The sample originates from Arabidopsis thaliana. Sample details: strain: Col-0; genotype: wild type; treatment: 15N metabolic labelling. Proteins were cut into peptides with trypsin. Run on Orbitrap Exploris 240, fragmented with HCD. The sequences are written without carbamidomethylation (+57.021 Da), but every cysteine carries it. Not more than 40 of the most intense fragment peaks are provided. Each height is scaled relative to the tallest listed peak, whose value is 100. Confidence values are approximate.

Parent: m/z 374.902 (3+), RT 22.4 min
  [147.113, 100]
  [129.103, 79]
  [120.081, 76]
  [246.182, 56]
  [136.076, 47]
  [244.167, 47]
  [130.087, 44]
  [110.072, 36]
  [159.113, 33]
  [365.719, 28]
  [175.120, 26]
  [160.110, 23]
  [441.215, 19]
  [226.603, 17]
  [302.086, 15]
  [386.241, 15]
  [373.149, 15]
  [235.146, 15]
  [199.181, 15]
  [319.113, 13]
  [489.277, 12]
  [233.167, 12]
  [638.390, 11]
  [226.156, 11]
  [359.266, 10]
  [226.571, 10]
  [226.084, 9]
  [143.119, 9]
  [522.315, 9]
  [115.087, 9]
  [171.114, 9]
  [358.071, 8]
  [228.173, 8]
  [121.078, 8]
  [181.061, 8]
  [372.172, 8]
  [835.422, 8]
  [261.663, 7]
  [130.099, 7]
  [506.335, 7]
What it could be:
- KPLVEAVAAPK, high, 99%
PTMs: none
Elemental formula: C52H91N13O14
Theoretical neutral mass: 1121.6808 Da
Matched intensity: 34%
Bond coverage: 5 of 10
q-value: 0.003
Residues the ladder does not order: K1-P2, L3-A6
Assignments:
m/z 129.103: y1-H2O
m/z 130.087: y1-NH3
m/z 147.113: y1
m/z 226.156: b2
m/z 244.167: y2
m/z 386.241: y4
m/z 638.390: b6